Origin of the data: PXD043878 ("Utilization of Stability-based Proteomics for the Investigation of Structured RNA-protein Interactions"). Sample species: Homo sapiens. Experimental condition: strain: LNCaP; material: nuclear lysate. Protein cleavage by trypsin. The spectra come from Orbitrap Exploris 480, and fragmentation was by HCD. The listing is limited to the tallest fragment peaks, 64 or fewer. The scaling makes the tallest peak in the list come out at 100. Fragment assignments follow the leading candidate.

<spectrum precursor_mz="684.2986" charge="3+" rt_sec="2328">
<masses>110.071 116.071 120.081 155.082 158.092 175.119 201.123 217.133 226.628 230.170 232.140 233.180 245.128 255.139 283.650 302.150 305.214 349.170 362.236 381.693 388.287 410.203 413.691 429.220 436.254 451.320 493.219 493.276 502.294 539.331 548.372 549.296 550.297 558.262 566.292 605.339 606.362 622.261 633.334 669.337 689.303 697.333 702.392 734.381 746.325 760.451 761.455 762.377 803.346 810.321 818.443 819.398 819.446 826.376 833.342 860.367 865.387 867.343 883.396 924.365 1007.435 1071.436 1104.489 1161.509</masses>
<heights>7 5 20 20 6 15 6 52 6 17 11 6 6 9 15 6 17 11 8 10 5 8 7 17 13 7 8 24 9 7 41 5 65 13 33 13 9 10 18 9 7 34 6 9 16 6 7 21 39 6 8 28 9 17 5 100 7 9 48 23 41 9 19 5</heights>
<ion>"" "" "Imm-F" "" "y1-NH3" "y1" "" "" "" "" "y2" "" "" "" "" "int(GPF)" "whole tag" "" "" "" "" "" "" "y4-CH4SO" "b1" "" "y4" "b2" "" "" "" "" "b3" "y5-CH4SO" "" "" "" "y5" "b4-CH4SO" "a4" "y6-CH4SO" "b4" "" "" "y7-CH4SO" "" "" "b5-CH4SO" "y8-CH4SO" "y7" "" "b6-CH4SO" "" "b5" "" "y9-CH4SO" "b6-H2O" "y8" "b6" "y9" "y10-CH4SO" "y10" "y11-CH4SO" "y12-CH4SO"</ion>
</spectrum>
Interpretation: (tmtpro)-MGGM(ox)EGPFGGGMENM(ox)GR
Estimated confidence: fairly high
Next best: nothing close
PTMs: a TMTpro tag on the N-terminus, oxidation on M4 and oxidation on M15
Monoisotopic mass: 2049.8701 Da
Share of listed intensity explained: 65%
Neutral mass: 2049.874 Da